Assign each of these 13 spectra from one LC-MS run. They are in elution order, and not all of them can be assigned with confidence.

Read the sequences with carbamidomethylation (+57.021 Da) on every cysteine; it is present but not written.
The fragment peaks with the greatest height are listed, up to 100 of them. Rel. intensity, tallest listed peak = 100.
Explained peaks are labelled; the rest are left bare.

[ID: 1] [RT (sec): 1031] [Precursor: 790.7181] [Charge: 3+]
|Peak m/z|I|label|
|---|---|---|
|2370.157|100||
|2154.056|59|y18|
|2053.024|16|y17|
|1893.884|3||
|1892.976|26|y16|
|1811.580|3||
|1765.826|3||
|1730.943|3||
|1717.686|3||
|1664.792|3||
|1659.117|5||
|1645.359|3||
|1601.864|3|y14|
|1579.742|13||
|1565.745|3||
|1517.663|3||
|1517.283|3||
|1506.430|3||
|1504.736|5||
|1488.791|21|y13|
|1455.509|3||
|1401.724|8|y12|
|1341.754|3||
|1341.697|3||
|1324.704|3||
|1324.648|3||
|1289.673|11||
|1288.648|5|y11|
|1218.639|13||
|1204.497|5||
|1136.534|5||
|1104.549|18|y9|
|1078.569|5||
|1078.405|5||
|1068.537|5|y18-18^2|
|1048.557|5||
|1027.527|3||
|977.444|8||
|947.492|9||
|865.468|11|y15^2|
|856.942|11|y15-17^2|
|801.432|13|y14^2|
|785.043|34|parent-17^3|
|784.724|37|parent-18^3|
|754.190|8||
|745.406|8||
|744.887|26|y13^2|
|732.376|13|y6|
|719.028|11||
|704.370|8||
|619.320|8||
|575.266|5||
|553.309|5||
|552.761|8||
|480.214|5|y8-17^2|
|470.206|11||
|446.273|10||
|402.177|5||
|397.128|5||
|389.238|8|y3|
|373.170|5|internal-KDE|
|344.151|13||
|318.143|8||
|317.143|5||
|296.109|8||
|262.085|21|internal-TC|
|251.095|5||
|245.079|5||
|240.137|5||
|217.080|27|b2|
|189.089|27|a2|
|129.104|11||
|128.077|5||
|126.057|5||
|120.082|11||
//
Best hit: SETCYQISLAIKDEVEDLEK, confident, 99%
Explained intensity: 49%
Neutral mass: 2369.132 Da

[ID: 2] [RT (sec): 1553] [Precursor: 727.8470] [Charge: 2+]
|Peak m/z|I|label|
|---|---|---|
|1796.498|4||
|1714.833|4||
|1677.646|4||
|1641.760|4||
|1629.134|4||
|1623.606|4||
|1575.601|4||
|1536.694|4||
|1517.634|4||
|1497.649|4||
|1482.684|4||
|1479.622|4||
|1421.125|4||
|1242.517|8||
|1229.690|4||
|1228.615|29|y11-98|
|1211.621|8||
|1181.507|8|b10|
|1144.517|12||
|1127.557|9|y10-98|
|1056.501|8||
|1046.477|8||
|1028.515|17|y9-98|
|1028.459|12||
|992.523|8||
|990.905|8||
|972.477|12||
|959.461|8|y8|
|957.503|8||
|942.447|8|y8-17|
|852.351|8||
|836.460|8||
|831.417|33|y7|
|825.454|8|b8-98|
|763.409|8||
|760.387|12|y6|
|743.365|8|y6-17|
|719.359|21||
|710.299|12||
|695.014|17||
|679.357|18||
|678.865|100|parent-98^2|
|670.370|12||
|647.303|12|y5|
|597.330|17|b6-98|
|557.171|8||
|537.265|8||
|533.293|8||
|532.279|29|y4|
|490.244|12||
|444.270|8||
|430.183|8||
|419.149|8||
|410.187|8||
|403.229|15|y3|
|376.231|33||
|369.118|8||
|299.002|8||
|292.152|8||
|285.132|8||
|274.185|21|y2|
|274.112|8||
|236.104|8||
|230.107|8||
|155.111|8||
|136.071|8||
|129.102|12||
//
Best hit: KTVS(+79.97)QALDEEVR, probable, 95%
Explained intensity: 43%
Neutral mass: 1453.679 Da

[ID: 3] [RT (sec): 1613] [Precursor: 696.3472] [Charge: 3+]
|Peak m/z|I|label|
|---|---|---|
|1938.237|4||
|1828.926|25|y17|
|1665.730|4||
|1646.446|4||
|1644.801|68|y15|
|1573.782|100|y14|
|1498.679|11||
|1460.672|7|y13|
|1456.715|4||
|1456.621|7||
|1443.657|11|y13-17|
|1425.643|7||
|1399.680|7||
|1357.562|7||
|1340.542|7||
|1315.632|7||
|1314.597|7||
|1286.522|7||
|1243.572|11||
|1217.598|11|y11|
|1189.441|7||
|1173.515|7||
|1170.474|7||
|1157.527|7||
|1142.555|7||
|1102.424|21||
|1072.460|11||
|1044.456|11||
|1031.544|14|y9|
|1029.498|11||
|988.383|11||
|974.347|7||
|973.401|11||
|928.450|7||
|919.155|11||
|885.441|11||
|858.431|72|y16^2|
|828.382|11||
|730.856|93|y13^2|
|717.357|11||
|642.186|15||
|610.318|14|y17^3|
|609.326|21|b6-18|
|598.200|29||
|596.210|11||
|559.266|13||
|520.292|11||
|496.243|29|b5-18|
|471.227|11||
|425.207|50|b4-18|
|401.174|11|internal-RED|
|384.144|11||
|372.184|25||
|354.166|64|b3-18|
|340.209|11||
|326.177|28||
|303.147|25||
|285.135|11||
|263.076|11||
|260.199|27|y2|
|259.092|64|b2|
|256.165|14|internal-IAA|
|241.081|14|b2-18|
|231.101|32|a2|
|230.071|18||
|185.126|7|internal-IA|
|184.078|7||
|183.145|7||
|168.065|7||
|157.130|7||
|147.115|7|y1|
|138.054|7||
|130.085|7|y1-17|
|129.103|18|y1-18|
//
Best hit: EEIAAIENGEASREDNVLK, confident, 99%
Explained intensity: 60%
Neutral mass: 2086.020 Da

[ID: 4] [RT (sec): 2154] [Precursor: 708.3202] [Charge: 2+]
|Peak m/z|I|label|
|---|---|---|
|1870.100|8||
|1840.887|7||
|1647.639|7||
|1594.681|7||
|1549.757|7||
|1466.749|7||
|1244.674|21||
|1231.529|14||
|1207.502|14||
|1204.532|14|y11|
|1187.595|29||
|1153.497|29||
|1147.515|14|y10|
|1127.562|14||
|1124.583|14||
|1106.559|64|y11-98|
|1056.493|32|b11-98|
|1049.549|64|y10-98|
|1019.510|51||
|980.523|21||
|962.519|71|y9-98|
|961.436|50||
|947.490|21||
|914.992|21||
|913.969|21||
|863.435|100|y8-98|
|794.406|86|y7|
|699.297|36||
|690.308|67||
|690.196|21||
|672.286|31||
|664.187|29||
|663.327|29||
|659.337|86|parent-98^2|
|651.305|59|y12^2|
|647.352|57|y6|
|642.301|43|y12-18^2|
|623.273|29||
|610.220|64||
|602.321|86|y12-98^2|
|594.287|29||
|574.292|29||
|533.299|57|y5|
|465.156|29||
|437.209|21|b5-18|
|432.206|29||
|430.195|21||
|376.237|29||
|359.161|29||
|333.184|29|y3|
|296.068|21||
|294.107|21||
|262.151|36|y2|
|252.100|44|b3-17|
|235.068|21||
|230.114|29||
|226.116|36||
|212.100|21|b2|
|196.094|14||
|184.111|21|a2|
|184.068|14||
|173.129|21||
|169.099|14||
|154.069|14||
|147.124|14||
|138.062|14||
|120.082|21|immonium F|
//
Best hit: NPGSVS(+79.97)FNSLASR, probable, 95%
Explained intensity: 48%
Neutral mass: 1414.626 Da

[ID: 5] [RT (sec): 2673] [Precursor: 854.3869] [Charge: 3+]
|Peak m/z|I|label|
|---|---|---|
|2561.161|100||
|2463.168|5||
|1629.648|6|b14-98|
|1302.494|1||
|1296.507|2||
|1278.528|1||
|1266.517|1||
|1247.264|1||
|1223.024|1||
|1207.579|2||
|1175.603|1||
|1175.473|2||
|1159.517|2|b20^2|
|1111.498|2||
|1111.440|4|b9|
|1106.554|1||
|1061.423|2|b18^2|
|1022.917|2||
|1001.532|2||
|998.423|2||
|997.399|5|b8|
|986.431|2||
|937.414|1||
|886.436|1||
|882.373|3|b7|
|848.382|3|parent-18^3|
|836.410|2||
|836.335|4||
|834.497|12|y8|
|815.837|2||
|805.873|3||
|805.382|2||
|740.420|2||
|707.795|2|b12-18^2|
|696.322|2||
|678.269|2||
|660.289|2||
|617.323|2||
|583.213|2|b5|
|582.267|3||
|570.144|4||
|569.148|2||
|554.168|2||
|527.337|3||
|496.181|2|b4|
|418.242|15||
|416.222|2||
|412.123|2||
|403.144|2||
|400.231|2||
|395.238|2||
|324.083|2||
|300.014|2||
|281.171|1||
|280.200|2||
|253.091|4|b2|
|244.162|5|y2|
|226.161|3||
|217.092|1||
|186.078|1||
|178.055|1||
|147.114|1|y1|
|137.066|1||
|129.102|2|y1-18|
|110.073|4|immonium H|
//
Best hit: HDENSLWDNPSHQS(+79.97)PPLSPVPK, possible, 50% / HDENSLWDNPS(+79.97)HQSPPLSPVPK, unlikely, 35%
Neutral mass: 2560.139 Da

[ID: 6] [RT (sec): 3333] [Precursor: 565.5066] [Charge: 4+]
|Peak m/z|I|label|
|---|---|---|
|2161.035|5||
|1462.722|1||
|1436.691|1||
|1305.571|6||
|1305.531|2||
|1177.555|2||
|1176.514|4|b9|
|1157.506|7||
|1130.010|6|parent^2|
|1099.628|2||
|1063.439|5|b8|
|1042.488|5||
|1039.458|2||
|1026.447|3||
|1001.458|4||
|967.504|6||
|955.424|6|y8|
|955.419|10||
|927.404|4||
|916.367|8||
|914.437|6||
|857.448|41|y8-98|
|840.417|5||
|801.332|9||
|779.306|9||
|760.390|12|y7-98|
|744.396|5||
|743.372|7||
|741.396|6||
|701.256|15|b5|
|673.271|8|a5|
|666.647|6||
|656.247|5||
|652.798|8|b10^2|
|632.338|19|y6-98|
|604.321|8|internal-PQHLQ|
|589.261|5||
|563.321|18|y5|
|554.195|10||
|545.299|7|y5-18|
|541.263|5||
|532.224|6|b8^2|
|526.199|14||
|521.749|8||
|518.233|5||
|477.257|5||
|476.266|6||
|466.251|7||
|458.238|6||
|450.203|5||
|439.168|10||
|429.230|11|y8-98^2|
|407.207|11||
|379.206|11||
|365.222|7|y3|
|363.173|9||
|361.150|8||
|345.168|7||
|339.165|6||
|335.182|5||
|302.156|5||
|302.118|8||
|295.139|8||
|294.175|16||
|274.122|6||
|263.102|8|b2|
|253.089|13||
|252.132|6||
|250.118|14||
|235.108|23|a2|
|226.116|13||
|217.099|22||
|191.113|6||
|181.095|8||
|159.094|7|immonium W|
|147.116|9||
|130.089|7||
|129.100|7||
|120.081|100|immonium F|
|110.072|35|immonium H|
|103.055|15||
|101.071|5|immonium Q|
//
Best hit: FDWDHPQHLQPQS(+79.97)PTAFK, confident, 99%
Explained intensity: 45%
Neutral mass: 2257.997 Da

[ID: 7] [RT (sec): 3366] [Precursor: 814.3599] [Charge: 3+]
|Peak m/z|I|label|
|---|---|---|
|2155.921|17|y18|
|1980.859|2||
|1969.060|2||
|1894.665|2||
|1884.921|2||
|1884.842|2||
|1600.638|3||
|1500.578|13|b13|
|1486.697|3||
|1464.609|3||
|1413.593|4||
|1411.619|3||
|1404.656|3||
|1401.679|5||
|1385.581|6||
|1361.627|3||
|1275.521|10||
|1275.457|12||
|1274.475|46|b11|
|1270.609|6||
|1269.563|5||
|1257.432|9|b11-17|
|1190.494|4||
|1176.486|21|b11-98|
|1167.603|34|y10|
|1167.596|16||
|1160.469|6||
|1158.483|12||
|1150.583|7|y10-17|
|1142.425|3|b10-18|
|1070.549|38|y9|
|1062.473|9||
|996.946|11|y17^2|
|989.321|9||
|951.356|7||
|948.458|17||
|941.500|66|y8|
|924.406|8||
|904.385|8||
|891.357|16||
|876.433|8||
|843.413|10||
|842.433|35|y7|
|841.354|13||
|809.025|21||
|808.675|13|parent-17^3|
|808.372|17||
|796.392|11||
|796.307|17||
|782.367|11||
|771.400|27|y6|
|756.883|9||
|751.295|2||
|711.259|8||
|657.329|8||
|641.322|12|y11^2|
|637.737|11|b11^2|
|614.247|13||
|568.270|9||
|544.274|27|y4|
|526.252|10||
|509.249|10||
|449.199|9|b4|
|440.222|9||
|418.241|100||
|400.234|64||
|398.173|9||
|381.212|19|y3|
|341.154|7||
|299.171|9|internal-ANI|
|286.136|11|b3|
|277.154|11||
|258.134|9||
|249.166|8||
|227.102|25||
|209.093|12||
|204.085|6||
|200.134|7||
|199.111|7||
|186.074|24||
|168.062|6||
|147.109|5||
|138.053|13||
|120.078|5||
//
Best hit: GDIYS(+79.97)DSRADNPEVANIYAYK, likely, 75% / GDIYSDS(+79.97)RADNPEVANIYAYK, unlikely, 25%
Neutral mass: 2440.058 Da

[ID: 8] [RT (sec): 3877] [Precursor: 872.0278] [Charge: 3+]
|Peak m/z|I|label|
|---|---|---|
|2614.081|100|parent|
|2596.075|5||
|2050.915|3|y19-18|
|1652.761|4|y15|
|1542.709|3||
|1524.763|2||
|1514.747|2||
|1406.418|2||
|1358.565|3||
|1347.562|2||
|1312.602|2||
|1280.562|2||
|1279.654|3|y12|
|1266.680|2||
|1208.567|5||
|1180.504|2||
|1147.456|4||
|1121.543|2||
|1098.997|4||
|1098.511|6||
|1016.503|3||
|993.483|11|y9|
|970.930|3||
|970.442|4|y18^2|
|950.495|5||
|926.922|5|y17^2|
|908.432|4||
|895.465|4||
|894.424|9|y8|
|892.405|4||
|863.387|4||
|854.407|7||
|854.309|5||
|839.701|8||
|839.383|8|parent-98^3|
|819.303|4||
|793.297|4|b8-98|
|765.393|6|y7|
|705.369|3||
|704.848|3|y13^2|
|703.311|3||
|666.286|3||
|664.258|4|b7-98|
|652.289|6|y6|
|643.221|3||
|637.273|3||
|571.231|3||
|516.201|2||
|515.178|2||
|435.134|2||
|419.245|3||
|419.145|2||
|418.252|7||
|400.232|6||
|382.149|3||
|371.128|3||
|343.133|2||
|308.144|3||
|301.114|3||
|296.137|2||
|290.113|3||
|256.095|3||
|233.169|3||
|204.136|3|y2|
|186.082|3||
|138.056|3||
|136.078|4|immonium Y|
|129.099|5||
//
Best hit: TGYGS(+79.97)ESEAEDEASKVELADDFGK, possible, 55% / T(+79.97)GYGSESEAEDEASKVELADDFGK, unlikely, 30%
Neutral mass: 2613.062 Da

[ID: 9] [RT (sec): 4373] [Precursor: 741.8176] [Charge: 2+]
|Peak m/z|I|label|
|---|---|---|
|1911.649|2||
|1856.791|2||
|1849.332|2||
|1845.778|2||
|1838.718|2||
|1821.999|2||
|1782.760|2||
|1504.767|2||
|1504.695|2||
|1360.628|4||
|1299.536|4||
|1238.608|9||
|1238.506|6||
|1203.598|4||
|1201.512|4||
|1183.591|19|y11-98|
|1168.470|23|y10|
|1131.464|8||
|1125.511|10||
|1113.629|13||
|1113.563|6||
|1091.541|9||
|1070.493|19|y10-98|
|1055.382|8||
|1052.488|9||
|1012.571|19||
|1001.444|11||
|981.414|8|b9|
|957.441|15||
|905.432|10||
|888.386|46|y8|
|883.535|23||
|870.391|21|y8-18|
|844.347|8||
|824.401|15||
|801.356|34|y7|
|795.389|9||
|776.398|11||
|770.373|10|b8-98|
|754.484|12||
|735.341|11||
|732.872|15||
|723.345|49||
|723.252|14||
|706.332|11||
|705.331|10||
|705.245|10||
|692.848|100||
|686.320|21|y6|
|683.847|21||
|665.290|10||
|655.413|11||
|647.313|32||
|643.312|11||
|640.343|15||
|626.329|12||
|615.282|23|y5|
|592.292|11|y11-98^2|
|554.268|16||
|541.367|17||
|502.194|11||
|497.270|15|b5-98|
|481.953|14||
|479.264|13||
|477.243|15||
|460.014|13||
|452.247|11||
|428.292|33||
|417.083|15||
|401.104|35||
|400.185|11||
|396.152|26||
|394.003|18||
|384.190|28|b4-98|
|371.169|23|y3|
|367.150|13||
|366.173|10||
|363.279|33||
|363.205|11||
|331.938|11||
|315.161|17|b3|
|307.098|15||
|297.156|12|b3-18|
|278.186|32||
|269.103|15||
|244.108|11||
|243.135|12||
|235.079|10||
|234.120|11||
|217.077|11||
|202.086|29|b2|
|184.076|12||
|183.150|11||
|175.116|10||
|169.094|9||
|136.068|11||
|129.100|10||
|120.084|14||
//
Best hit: NSLS(+79.97)LSDALMHTN, confident, 99%
Explained intensity: 25%
Neutral mass: 1481.621 Da

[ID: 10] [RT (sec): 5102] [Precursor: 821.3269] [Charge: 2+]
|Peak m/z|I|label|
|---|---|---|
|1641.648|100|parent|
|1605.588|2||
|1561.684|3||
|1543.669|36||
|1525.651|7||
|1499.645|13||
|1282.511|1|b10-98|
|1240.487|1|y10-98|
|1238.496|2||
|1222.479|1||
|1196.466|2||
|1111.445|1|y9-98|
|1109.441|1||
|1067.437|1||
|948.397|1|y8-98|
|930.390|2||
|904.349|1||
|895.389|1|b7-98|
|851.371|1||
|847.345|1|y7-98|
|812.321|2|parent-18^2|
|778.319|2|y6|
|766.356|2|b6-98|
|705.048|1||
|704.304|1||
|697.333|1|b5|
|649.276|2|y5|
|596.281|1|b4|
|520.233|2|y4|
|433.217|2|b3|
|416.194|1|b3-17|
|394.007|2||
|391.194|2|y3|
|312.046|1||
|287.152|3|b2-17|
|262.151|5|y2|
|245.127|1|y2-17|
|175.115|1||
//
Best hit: FREYTS(+79.97)EEEESR, confident, 98%
Explained intensity: 63%
Neutral mass: 1640.639 Da

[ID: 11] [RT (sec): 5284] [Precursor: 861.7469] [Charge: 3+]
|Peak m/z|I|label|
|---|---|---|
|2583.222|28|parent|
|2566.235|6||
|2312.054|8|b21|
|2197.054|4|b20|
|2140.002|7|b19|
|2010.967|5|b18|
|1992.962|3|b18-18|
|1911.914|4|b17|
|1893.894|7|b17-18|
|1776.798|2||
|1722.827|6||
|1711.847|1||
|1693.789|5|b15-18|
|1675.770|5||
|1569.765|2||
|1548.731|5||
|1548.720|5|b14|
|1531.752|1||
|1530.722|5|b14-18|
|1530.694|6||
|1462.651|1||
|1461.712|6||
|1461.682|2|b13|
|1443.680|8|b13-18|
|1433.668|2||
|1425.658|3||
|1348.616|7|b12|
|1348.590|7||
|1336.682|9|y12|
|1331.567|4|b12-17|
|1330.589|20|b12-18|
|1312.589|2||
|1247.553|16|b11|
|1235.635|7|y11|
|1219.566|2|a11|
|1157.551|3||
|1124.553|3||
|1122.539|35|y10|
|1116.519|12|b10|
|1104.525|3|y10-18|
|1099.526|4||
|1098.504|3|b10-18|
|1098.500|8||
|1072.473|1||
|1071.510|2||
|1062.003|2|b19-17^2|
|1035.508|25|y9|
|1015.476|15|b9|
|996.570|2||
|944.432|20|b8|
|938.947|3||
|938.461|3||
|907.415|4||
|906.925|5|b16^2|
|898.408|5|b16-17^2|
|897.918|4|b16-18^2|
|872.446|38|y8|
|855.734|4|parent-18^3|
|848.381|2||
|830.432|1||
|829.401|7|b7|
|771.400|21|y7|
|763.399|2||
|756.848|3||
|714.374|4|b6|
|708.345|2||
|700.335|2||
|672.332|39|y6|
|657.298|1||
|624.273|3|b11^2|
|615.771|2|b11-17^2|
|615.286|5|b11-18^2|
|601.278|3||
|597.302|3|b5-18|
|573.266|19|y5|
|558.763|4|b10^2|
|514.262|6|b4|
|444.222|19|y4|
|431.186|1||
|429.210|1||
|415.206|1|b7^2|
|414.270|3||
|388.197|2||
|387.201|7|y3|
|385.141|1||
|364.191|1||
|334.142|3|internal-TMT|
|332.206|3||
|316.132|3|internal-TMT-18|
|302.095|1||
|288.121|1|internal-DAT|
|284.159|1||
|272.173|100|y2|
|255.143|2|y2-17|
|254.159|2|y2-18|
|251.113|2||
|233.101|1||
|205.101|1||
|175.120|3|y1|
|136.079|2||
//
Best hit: ERLDTVDDATMTLSYTVVEGDPR, confident, 99%
Explained intensity: 82%
Neutral mass: 2582.219 Da

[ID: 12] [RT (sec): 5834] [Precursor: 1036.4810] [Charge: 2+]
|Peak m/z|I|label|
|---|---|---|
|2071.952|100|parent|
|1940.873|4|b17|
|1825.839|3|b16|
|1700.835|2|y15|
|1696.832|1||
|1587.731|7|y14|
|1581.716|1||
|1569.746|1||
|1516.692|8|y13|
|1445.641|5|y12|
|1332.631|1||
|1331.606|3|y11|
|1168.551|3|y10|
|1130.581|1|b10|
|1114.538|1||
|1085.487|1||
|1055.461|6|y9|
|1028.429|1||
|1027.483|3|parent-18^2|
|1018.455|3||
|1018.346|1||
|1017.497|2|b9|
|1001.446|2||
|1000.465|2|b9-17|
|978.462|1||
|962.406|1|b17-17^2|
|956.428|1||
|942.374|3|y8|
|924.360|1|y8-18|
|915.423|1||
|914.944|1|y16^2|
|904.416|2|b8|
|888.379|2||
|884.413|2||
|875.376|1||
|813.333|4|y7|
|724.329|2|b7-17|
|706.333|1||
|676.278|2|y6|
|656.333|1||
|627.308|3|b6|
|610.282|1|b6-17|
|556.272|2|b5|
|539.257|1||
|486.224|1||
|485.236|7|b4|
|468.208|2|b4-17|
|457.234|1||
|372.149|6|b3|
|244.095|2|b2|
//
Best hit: NEQLAANYLLEHANDEDL, confident, 99%
Explained intensity: 87%
Neutral mass: 2070.947 Da

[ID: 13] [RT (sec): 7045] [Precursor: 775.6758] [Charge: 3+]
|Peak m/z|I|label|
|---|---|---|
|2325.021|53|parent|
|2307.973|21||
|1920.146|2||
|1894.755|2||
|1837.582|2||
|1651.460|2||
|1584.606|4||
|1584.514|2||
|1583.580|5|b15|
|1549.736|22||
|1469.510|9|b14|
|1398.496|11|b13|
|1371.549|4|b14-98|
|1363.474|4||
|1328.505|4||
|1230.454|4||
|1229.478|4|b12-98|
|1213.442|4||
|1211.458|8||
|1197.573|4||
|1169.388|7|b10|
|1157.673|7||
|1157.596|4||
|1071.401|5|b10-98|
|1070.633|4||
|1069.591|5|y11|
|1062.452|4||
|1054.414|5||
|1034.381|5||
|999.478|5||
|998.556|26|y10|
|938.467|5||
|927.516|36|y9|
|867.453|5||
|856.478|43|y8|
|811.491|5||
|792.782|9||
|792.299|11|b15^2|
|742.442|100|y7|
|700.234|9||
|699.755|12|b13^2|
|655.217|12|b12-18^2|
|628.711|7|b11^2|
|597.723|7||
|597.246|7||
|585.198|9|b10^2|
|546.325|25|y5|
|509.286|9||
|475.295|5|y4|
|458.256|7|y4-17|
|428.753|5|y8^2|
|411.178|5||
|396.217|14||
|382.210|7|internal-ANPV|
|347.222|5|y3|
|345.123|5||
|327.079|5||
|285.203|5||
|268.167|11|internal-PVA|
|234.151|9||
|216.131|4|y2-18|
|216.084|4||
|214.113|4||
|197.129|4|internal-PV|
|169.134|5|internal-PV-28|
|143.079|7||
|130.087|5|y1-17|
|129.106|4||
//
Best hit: DDNNS(+79.97)SRDGQSAAANPVAQISK, possible, 55% / DDNNSS(+79.97)RDGQSAAANPVAQISK, unlikely, 35%
Neutral mass: 2324.006 Da

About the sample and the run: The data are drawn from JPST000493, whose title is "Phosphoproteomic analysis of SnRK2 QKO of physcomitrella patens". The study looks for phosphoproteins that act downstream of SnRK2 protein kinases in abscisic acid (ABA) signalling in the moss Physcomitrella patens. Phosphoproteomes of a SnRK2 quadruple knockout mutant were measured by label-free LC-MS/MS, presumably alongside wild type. Protease: trypsin. Data acquired on TripleTOF 5600.